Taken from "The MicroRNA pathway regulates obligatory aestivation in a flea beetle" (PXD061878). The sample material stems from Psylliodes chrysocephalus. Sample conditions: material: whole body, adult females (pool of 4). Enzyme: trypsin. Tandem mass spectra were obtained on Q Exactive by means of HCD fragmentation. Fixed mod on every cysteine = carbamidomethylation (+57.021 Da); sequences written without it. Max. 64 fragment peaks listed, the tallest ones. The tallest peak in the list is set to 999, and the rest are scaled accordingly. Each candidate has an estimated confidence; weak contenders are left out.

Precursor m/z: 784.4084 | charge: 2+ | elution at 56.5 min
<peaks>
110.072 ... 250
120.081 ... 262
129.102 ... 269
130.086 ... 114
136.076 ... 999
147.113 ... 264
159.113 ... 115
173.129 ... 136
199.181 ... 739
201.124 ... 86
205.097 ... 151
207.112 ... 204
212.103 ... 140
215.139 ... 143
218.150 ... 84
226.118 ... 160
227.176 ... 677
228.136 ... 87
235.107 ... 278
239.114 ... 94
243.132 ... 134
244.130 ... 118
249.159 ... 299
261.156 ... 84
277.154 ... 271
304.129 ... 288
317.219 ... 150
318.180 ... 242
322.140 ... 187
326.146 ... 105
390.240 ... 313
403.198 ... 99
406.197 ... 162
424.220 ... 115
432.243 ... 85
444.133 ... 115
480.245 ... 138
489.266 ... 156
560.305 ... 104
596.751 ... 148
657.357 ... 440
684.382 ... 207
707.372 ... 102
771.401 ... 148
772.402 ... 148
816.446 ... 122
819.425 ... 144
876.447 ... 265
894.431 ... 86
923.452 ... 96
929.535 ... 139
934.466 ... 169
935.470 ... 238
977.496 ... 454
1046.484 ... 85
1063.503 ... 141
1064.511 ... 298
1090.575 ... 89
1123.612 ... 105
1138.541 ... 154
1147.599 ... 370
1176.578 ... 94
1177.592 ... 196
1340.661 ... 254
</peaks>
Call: YASVGITGPLEFDAK (0.90)
Modifications: none; Elemental formula: C72H110N16O23; Precursor error: +5.9 ppm; Cleavages seen: 10 of 14; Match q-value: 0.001; Protein match: Glutamate receptor ionotropic, kainate 2 (PSYICH_LOCUS4845, A0A9P0G6A4); Protein's organism: Psylliodes chrysocephalus; Neutral mass: 1566.802 Da
Peak annotations:
<peaks>
110.072 ... 250 "n/a"
120.081 ... 262 "immonium F"
129.102 ... 269 "y1-H2O"
130.086 ... 114 "y1-NH3"
136.076 ... 999 "immonium Y"
147.113 ... 264 "y1"
159.113 ... 115 "n/a"
173.129 ... 136 "n/a"
199.181 ... 739 "n/a"
201.124 ... 86 "y2-NH3"
205.097 ... 151 "n/a"
207.112 ... 204 "a2"
212.103 ... 140 "n/a"
215.139 ... 143 "n/a"
218.150 ... 84 "y2"
226.118 ... 160 "internal-SVG-H2O"
227.176 ... 677 "n/a"
228.136 ... 87 "n/a"
235.107 ... 278 "b2"
239.114 ... 94 "n/a"
243.132 ... 134 "n/a"
244.130 ... 118 "internal-SVG"
249.159 ... 299 "n/a"
261.156 ... 84 "n/a"
277.154 ... 271 "n/a"
304.129 ... 288 "b3-H2O"
317.219 ... 150 "n/a"
318.180 ... 242 "n/a"
322.140 ... 187 "b3"
326.146 ... 105 "n/a"
390.240 ... 313 "n/a"
403.198 ... 99 "b4-H2O"
406.197 ... 162 "n/a"
424.220 ... 115 "n/a"
432.243 ... 85 "n/a"
444.133 ... 115 "n/a"
480.245 ... 138 "y4"
489.266 ... 156 "n/a"
560.305 ... 104 "n/a"
596.751 ... 148 "n/a"
657.357 ... 440 "n/a"
684.382 ... 207 "n/a"
707.372 ... 102 "n/a"
771.401 ... 148 "n/a"
772.402 ... 148 "n/a"
816.446 ... 122 "n/a"
819.425 ... 144 "y7"
876.447 ... 265 "y8"
894.431 ... 86 "n/a"
923.452 ... 96 "n/a"
929.535 ... 139 "n/a"
934.466 ... 169 "n/a"
935.470 ... 238 "n/a"
977.496 ... 454 "y9"
1046.484 ... 85 "n/a"
1063.503 ... 141 "n/a"
1064.511 ... 298 "n/a"
1090.575 ... 89 "y10"
1123.612 ... 105 "n/a"
1138.541 ... 154 "n/a"
1147.599 ... 370 "y11"
1176.578 ... 94 "n/a"
1177.592 ... 196 "n/a"
1340.661 ... 254 "n/a"
</peaks>